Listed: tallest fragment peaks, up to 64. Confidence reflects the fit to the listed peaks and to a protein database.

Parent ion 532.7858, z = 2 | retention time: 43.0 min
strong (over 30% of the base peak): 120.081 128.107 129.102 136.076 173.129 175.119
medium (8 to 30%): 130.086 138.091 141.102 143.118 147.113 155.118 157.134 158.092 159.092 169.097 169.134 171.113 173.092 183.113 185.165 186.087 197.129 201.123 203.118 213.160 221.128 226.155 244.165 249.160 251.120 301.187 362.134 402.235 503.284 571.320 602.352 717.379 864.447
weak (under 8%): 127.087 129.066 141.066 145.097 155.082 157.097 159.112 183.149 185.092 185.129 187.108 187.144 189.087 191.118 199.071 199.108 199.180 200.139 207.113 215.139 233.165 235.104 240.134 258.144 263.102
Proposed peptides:
- VTFDVTTGPK - near certain, 99%
Elemental formula: C48H77N11O16
Precursor mass error: +1.9 ppm
Matched intensity: 42%
Cleavages seen: 8 of 9
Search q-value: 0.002
Protein: Cold shock-like protein CspA (AAW31_09790, A0A0F7KGU3)
Observed mass: 1063.557 Da
Order taken from the database: V1-T2
Identified fragments:
| m/z | ion |
|---|---|
| 147.113 | y1 |
| 244.165 | y2 |
| 301.187 | y3 |
| 402.235 | y4 |
| 503.284 | y5 |
| 602.352 | y6 |
| 717.379 | y7 |
| 864.447 | y8 |
| 201.123 | b2 |
| 129.102 | y1-H2O |
| 130.086 | y1-NH3 |
| 226.155 | y2-H2O |
| 183.113 | b2-H2O |
| 173.129 | a2 |
| 120.081 | immonium F |

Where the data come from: Recorded for this sample: organism: wastewater treatment plant microbial community; extract: total protein, tryptic peptides. Enzyme used for proteolysis: trypsin. The instrument in this experiment was Q Exactive Plus; ions were fragmented by HCD.